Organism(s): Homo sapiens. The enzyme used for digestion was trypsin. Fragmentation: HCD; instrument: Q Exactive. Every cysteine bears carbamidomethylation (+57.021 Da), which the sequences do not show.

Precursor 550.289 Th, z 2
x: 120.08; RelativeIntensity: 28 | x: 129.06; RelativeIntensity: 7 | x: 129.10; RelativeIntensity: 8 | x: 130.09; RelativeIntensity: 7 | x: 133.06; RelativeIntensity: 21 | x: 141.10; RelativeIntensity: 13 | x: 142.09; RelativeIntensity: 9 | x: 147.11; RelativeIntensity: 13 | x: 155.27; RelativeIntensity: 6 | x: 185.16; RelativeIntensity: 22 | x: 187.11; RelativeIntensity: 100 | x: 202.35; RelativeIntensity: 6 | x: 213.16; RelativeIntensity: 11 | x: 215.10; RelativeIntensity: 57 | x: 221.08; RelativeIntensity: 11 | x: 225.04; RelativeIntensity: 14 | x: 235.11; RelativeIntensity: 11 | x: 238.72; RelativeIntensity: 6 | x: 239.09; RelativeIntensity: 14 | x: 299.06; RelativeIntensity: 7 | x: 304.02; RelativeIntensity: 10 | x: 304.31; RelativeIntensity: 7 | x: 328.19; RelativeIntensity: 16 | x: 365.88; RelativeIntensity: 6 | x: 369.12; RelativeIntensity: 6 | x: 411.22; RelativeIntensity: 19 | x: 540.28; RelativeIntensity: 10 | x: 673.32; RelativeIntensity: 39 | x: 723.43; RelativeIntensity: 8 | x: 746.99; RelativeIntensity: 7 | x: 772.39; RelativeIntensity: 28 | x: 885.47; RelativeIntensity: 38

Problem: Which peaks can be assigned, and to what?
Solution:
147.11  y1 +K
411.22  y3 +YT
673.32  y5 +FD
772.39  y6 +V
885.47  y7 +L
215.10  b2 +DV
328.19  b3 +L
129.10  y1-H2O
130.09  y1-NH3
187.11  a2
185.16  VL-CO internal
213.16  VL internal
120.08  F immonium

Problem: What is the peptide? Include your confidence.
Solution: DVLVFDYTK (0.99)

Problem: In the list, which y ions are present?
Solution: y1, y3, y5, y6 and y7.

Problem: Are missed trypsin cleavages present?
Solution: No site was missed.